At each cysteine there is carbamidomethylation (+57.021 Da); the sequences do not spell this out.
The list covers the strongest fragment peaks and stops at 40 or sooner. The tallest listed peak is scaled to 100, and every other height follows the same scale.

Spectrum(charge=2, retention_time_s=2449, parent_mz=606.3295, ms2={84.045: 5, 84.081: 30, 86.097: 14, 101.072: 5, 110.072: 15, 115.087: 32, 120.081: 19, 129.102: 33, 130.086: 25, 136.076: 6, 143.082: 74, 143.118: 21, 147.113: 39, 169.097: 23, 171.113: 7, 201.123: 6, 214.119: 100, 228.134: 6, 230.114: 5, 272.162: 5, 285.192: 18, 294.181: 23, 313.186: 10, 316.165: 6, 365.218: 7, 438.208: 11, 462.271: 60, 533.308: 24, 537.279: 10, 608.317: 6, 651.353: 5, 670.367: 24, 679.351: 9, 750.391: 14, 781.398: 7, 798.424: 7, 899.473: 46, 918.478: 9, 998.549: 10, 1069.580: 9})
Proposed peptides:
  AAAVTQHAPAFK | 99%
Mods: none | Formula: C55H86N16O15 | Cleavages seen: 10 of 11 | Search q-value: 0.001 | Protein match: Thioredoxin-dependent peroxide reductase, mitochondrial (SFXN4, H0ZLJ2) | Position in protein: 43-54 | Residues the ladder does not order: none
Labelled peaks:
mz,ion
147.113,y1 +K
294.181,y2 +F
365.218,y3 +A
462.271,y4 +P
533.308,y5 +A
670.367,y6 +H
798.424,y7 +Q
899.473,y8 +T
998.549,y9 +V
1069.580,y10 +A
143.082,b2 +AA
214.119,b3 +A
313.186,b4 +V
679.351,b7 +TQH
750.391,b8 +A
918.478,b10 +PA
129.102,y1-H2O
130.086,y1-NH3
781.398,y7-NH3
115.087,a2
285.192,a4
651.353,a7
143.118,internal-AV-CO
169.097,internal-AP
171.113,internal-AV
201.123,internal-VT
230.114,internal-TQ
272.162,internal-AVT
316.165,internal-PAF
438.208,internal-TQHA
84.045,immonium Q-NH3
84.081,immonium K-NH3
101.072,immonium Q
110.072,immonium H
120.081,immonium F

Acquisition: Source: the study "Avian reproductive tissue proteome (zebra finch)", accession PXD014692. Organism(s): Taeniopygia guttata. Conditions of this sample: run type: fraction series; extract: RIPA buffer protein extract, SDS-PAGE in-gel tryptic digest. Proteins were cut into peptides with trypsin. Fragment spectra were generated by HCD and measured on Q Exactive.